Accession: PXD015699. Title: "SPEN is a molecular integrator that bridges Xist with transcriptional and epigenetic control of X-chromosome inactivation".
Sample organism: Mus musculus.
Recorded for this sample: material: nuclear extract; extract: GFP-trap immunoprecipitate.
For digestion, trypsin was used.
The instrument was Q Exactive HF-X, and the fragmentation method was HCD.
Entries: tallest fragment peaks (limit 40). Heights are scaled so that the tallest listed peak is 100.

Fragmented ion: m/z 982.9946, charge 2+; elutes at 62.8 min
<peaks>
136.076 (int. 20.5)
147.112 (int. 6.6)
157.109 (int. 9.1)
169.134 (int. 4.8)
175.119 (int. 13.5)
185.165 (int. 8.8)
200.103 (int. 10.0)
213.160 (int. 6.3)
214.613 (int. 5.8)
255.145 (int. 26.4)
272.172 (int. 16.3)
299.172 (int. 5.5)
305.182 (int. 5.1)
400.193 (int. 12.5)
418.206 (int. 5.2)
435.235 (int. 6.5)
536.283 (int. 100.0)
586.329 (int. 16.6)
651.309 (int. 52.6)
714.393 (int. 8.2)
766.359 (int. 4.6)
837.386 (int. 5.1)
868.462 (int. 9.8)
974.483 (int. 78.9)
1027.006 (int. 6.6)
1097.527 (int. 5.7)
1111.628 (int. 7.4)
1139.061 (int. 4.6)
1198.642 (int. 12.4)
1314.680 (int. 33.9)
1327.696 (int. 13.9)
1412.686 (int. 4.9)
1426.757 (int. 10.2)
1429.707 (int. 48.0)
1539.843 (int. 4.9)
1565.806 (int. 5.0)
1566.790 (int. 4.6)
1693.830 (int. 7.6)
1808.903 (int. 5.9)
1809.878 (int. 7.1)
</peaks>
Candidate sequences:
* RNENQLIIFADDTYPR, 0.99
Mods: none
Theoretical neutral mass: 1963.9752 Da
Precursor mass error: -0.3 ppm
Explained intensity: 73%
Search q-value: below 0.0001
Precursor neutral mass: 1963.975 Da
Order not shown by the fragments: R1-E3, N4-I7, I8-D11
Fragment annotation:
<peaks>
136.076 (int. 20.5) [imm(Y)]
147.112 (int. 6.6) [unknown]
157.109 (int. 9.1) [y1-18]
169.134 (int. 4.8) [unknown]
175.119 (int. 13.5) [y1]
185.165 (int. 8.8) [unknown]
200.103 (int. 10.0) [unknown]
213.160 (int. 6.3) [unknown]
214.613 (int. 5.8) [unknown]
255.145 (int. 26.4) [y2-17]
272.172 (int. 16.3) [y2]
299.172 (int. 5.5) [unknown]
305.182 (int. 5.1) [unknown]
400.193 (int. 12.5) [b3]
418.206 (int. 5.2) [y3-17]
435.235 (int. 6.5) [y3]
536.283 (int. 100.0) [y4]
586.329 (int. 16.6) [unknown]
651.309 (int. 52.6) [y5]
714.393 (int. 8.2) [unknown]
766.359 (int. 4.6) [unknown]
837.386 (int. 5.1) [unknown]
868.462 (int. 9.8) [b7]
974.483 (int. 78.9) [parent-17^2]
1027.006 (int. 6.6) [unknown]
1097.527 (int. 5.7) [y9]
1111.628 (int. 7.4) [unknown]
1139.061 (int. 4.6) [unknown]
1198.642 (int. 12.4) [unknown]
1314.680 (int. 33.9) [b11]
1327.696 (int. 13.9) [unknown]
1412.686 (int. 4.9) [b12-17]
1426.757 (int. 10.2) [unknown]
1429.707 (int. 48.0) [b12]
1539.843 (int. 4.9) [unknown]
1565.806 (int. 5.0) [y13]
1566.790 (int. 4.6) [unknown]
1693.830 (int. 7.6) [b14]
1808.903 (int. 5.9) [unknown]
1809.878 (int. 7.1) [unknown]
</peaks>